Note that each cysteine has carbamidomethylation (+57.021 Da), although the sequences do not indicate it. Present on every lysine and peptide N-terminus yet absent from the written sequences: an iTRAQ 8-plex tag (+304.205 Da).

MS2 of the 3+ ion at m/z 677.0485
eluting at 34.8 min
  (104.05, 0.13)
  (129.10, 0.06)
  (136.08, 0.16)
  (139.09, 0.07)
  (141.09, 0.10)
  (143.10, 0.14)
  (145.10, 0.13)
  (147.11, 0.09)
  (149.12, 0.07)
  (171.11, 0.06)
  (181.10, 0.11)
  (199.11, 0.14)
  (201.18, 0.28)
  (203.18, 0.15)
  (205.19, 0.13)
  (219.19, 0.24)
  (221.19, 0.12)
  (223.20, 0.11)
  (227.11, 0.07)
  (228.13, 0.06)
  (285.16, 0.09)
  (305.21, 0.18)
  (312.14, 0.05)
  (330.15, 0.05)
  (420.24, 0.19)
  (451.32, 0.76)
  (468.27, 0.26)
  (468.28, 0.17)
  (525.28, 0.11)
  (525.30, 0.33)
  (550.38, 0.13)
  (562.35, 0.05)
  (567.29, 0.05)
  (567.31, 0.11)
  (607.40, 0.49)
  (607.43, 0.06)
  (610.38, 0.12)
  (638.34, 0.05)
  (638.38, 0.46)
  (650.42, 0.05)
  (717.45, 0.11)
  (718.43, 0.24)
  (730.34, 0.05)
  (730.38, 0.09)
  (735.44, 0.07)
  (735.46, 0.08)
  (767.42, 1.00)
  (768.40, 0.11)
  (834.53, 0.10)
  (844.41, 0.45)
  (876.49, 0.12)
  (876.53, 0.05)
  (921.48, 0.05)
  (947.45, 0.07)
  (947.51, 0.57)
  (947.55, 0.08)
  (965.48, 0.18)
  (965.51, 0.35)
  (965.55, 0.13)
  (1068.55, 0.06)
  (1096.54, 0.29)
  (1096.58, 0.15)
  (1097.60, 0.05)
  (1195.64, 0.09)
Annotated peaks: 451.32 y1 | 550.38 y2 | 607.40 y3 | 735.46 y4 | 834.53 y5 | 468.28 b1 | 525.30 b2 | 638.38 b3 | 767.42 b4 | 965.51 b6 | 1096.58 b7 | 1195.64 b8 | 717.45 y4-18 | 718.43 y4-17 | 947.51 b6-18 | 610.38 a3 | 171.11 internal-GI | 181.10 internal-PT-18 | 199.11 internal-PT | 228.13 internal-VQ | 330.15 internal-PTM | 104.05 M immonium | 136.08 Y immonium | 305.21 tag ion
First choice: YGIEPTMVVQGVK (90%)
Chemical formula: C78[13C]14H153N21[15N]2O25S; Calculated mass: 2028.1539 Da; Matched intensity: 56%; Cleavages seen: 11 of 12; Protein match: Ubiquitin-activating enzyme E1 C-terminal domain-containing protein (UBA6, A0ABI7XLC8); Observed mass: 2028.124 Da

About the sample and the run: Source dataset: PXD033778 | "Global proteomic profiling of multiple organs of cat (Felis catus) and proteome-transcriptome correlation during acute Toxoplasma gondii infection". The sample was taken from Felis catus. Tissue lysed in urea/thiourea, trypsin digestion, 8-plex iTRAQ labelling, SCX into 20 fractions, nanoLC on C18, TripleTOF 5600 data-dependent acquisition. Recorded for this sample: time: 7 days post-infection. Protein cleavage by trypsin. Run on TripleTOF 5600.